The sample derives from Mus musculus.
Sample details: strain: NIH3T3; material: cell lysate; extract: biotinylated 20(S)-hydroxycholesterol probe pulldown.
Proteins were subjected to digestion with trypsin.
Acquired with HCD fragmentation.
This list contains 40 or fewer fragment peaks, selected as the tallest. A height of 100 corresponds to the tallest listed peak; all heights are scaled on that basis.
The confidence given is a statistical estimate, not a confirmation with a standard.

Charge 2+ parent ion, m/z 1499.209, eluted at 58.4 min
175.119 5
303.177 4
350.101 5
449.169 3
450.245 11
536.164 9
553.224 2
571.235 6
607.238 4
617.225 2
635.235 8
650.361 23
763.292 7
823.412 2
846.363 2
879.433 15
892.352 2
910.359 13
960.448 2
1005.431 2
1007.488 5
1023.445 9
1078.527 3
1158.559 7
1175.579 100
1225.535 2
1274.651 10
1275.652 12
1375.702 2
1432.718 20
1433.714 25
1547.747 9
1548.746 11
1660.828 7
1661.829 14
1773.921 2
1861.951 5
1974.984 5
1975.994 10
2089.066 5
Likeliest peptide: DASDM(ox)VQFINSILDGTVPAQGGDSIFQR (prob. 0.90)
Calculated mass: 2996.4186 Da; Matched intensity: 95%; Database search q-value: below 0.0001; Measured neutral mass: 2996.403 Da; Order not shown by the fragments: D1-M5, N10-S11, G21-D23, S24-I25
Assigned peaks:
m/z 175.119: y1
m/z 303.177: y2
m/z 350.101: internal-SDM(ox)
m/z 449.169: internal-SDM(ox)V
m/z 450.245: y3
m/z 536.164: b5
m/z 571.235: b6-CH4SO
m/z 607.238: a6
m/z 617.225: b6-H2O
m/z 635.235: b6
m/z 650.361: y5
m/z 763.292: b7
m/z 846.363: b8-CH4SO
m/z 879.433: y8
m/z 892.352: b8-H2O
m/z 910.359: b8
m/z 1005.431: b9-H2O
m/z 1007.488: y9
m/z 1023.445: b9
m/z 1078.527: y10
m/z 1158.559: y11-NH3
m/z 1175.579: y11
m/z 1274.651: y12
m/z 1275.652: y12+i
m/z 1375.702: y13
m/z 1432.718: y14
m/z 1433.714: y14+i
m/z 1547.747: y15
m/z 1548.746: y15+i
m/z 1660.828: y16
m/z 1661.829: y16+i
m/z 1773.921: y17
m/z 1974.984: y19
m/z 1975.994: y19+i